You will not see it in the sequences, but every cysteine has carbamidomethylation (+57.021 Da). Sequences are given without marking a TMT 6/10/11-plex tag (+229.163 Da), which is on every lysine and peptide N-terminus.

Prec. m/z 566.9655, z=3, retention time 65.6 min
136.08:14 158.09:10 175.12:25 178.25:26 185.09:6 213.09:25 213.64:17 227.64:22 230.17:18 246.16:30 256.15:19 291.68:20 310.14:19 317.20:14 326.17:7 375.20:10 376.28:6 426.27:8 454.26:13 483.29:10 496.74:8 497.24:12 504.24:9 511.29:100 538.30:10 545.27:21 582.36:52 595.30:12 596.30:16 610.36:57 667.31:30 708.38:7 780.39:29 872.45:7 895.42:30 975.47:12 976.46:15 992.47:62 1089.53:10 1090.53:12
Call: SHGVPPDIYEEAR (99%)
Modified residues: only the fixed ones
Elemental formula: C72[13C]4H116N19[15N]O24
Stretches of unproven order: none
Fragment annotation: immonium Y = 136.08 | y1-NH3 = 158.09 | y1 = 175.12 | int. PD-CO = 185.09 | int. PD = 213.09 | b2 2+ = 227.64 | intact tag = 230.17 | y2 = 246.16 | b3 2+ = 256.15 | int. PPD = 310.14 | b1 = 317.20 | int. PDI = 326.17 | y3 = 375.20 | a2 = 426.27 | b2 = 454.26 | a3 = 483.29 | y8 2+ = 496.74 | y4 = 504.24 | b3 = 511.29 | y9 2+ = 545.27 | a4 = 582.36 | b4 = 610.36 | y5 = 667.31 | y6 = 780.39 | y7 = 895.42 | y8 = 992.47 | y9 = 1089.53 | y9 isotope = 1090.53

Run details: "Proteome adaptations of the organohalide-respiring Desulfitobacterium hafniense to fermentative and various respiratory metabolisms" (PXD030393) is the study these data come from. Source organism: Desulfitobacterium hafniense DCB-2. Sample conditions: strain: DCB-2; material: cells; extract: OFF-Gel peptide fraction; fraction: 03. Peptides were produced with trypsin as the protease. Instrument: Orbitrap Fusion Lumos (fragmentation by HCD).